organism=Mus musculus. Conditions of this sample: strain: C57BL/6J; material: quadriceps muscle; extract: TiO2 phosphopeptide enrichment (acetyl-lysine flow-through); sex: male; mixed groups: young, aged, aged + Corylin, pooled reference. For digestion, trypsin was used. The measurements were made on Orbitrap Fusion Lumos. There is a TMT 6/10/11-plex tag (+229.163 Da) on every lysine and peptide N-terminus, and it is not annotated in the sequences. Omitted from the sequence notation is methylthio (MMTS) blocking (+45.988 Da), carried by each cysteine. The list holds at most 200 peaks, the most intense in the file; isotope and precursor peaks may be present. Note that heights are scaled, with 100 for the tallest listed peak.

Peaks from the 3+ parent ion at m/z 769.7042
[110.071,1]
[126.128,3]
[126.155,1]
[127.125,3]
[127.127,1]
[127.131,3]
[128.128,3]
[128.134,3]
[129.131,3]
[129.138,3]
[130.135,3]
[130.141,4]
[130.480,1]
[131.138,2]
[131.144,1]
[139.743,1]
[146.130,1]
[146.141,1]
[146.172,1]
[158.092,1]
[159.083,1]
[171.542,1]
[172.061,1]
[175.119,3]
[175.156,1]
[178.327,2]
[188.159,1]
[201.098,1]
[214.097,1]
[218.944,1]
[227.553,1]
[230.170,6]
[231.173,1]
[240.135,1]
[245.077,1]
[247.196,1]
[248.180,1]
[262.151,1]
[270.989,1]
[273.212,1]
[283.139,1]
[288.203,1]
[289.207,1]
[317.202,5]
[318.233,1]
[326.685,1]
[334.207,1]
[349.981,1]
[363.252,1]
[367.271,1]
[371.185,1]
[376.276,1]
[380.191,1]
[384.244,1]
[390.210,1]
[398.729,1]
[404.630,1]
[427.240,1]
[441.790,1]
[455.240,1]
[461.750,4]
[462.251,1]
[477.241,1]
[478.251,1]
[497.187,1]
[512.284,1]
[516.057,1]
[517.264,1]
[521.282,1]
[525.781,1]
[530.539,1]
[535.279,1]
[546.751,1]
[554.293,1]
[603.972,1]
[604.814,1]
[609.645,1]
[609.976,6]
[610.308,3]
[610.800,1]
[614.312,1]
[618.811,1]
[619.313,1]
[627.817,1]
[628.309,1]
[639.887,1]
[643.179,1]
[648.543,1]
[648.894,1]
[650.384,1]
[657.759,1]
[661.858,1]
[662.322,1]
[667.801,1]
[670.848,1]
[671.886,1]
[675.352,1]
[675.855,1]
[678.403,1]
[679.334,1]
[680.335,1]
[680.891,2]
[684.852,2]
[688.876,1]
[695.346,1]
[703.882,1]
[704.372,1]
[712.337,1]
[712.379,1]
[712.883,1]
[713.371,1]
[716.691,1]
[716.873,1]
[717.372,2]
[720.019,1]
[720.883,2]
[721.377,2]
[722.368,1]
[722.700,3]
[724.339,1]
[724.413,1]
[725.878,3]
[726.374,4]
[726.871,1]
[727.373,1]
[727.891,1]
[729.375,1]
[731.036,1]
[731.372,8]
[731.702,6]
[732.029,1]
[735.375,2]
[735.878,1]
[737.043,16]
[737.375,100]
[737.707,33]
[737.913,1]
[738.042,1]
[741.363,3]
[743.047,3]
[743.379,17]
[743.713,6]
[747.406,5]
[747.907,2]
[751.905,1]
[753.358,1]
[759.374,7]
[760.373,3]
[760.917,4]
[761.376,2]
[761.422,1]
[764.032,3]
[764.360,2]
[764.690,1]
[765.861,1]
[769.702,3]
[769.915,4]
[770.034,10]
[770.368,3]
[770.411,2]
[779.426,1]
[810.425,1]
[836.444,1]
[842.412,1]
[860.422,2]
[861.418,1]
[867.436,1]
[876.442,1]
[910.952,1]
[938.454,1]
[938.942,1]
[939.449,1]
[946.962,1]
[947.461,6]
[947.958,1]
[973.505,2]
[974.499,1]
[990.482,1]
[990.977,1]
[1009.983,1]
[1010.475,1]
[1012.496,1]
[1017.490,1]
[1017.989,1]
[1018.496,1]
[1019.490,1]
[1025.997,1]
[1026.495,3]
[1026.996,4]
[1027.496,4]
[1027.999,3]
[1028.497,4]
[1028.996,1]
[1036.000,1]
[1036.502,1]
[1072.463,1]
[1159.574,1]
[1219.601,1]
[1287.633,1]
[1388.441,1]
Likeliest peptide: SPPREGS[Phospho]QGELTPANSQSR 0.90
Theoretical neutral mass: 2306.0855 Da | Precursor error: +2.3 ppm | Bonds covered: 14 of 18 | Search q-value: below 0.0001 | Residues whose order the peaks leave open: P2-R4, G9-E10, A14-N15
Fragment matches:
  175.119 y1 +R
  262.151 y2 +S
  390.210 y3 +Q
  477.241 y4 +S
  662.322 y6 +AN
  759.374 y7 +P
  380.191 y7++
  860.422 y8 +T
  973.505 y9 +L
  1159.574 y11 +GE
  1287.633 y12 +Q
  317.202 b1 +S
  334.207 b4++ +PPR
  398.729 b5++ +E
  427.240 b6++ +G
  667.801 b10++
  724.339 b11++ +L
  158.092 y1-NH3
  741.363 y7-H2O
  371.185 y7-H2O++
  842.412 y8-H2O
  478.251 y9-H2O++
  946.962 y18-H3PO4++
  650.384 b4-NH3
  779.426 b5-NH3
  836.444 b6-NH3
  461.750 b7-H3PO4++
  525.781 b8-H3PO4++
  554.293 b9-H3PO4++
  618.811 b10-H3PO4++
  675.352 b11-H3PO4++
  725.878 b12-H3PO4++
  765.861 b12-H2O++
  289.207 a1
  737.043 prec-H3PO4+++
  764.032 prec-NH3+++
  769.702 prec+++
  283.139 int. PAN
  230.170 intact tag
  126.128 reporter ion
  127.125 reporter ion
  127.127 reporter ion
  127.131 reporter ion
  128.128 reporter ion
  128.134 reporter ion
  129.131 reporter ion
  129.138 reporter ion
  130.135 reporter ion
  130.141 reporter ion
  131.138 reporter ion
  131.144 reporter ion
  231.173 intact tag iso1
  462.251 b7-H3PO4++ iso1
  619.313 b10-H3PO4++ iso1
  675.855 b11-H3PO4++ iso1
  726.374 b12-H3PO4++ iso1
  726.871 b12-H3PO4++ iso2
  727.373 b12-H3PO4++ iso3
  760.373 y7 iso1
  761.376 y7 iso2
  764.360 prec-NH3+++ iso1
  764.690 prec-NH3+++ iso2
  861.418 y8 iso1
  974.499 y9 iso1